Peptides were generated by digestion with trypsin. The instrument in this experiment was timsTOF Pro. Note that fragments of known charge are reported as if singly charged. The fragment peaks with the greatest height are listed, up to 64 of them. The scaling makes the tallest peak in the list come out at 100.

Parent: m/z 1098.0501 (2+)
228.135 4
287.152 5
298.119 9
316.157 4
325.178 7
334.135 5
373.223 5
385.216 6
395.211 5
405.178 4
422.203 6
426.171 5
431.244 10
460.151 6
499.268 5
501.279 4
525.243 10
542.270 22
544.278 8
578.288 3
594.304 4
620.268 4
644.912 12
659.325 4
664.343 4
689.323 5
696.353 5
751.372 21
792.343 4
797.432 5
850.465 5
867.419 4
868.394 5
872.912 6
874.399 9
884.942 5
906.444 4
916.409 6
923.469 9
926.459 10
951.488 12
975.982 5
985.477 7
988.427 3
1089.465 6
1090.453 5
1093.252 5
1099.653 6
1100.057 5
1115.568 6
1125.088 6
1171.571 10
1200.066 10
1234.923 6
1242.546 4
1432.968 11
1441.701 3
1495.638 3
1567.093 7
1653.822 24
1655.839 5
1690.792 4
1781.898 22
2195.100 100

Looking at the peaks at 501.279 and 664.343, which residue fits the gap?
The match is tyrosine (Y): gap 163.064, residue mass 163.063.

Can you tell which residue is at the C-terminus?
That is arginine (R).

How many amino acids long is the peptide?
Residue count: 20.

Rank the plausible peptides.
{"VQWQPVGGATGYTVSYQPTR": 0.99}

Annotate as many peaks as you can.
2195.100 is prec; 1653.822 is y16; 542.270 is b4; 1781.898 is y17; 751.372 is y6; 951.488 is y8; 525.243 is b4-17; 1171.571 is y10; 923.469 is b9; 975.982 is y18-17^2; 373.223 is y3; 906.444 is b9-17; 501.279 is y4; 664.343 is y5; 228.135 is b2

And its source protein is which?
Collagen alpha-1(XII) chain (Col12a1, Q60847), residues 1492 to 1511.